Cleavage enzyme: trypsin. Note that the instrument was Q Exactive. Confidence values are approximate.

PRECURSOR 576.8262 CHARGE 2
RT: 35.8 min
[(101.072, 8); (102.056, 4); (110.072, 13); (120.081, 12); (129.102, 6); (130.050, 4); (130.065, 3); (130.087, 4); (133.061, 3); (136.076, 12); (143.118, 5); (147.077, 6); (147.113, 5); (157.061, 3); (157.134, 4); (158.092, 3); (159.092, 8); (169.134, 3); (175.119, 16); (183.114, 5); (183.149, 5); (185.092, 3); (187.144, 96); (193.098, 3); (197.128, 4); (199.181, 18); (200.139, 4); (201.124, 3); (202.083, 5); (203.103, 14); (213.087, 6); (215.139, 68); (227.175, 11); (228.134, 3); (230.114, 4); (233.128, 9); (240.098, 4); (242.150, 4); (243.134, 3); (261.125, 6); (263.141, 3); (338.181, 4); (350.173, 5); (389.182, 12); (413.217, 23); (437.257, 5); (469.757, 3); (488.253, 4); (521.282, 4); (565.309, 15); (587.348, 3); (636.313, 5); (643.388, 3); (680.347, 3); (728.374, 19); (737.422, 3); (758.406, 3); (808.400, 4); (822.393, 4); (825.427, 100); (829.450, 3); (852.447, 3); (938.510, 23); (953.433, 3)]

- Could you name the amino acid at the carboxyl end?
  Arginine [R].

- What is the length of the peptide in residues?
  Residues: 9.

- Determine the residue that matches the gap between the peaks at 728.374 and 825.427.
  The residue mass of proline (P) is 97.053, which matches the gap of 97.053.

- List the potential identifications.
  TLLPYQVYR, 99%

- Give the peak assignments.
  175.12 [y1], 338.18 [y2], 565.31 [y4], 728.37 [y5], 825.43 [y6], 413.22 [y6++], 938.51 [y7], 469.76 [y7++], 215.14 [b2], 158.09 [y1-NH3], 808.40 [y6-NH3], 197.13 [b2-H2O], 187.14 [a2], 199.18 [int LL-CO], 200.14 [int QV-CO], 227.18 [int LL], 228.13 [int QV], 233.13 [int PY-CO], 261.13 [int PY], 263.14 [int VY], 389.18 [int PYQ], 488.25 [int PYQV], 101.07 [imm. Q], 136.08 [imm. Y]